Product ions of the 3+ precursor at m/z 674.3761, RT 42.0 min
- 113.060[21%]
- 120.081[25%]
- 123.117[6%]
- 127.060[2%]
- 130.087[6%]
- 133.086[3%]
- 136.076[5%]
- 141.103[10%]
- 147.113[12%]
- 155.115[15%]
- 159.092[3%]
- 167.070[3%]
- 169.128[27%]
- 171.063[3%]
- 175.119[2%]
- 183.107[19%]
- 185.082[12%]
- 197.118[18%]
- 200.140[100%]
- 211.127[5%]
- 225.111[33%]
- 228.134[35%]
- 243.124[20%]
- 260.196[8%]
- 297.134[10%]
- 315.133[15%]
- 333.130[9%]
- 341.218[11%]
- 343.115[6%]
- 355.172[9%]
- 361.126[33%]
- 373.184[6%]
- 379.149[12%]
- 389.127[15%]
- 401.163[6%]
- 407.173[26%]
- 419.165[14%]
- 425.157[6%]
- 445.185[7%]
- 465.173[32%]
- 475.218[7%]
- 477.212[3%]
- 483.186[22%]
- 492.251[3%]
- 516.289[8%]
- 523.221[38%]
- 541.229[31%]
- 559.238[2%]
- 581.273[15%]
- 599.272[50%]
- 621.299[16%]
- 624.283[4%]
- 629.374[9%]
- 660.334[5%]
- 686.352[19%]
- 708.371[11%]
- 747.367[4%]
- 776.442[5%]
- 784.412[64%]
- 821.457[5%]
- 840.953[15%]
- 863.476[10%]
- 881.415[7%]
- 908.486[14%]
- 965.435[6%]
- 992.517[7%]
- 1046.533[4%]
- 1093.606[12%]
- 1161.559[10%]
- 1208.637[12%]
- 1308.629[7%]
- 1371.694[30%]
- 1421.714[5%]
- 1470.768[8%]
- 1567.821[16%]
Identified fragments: immonium F 120.081; y1-NH3 130.087; immonium Y 136.076; y1 147.113; immonium W 159.092; a2 200.140; b2 228.134; y2 260.196; b3 341.218; internal PVYD 475.218; internal PVYDK[+57.0215] 660.334; y10++ 686.352; y5 708.371; internal PVYDK[+57.0215]S 747.367; y12++ 784.412; y6 821.457; y13++ 840.953; y7 908.486; y8 1093.606; y9 1208.637; y10 1371.694; y11 1470.768; y12 1567.821
Top candidate: NIILPVYDK[+57.0215]SLWDFLK (confidence 90%)
Modified residues: carbamidomethylation on K9
Molecular formula: C98H149N21O25
Theoretical neutral mass: 2020.1033 Da
Error: +1.5 ppm
Cleavages seen: 12 of 15
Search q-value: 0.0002
Protein: Apolipoprotein B-100 (APOB, P04114)
Taxon: Homo sapiens
Residues the ladder does not order: N1-I2, W12-F14

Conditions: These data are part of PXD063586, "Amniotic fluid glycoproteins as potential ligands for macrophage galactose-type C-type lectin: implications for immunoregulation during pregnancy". The biological material was derived from Homo sapiens. Sample conditions: material: amniotic fluid. The proteins were cleaved with trypsin. The spectra were recorded on Orbitrap Exploris 480.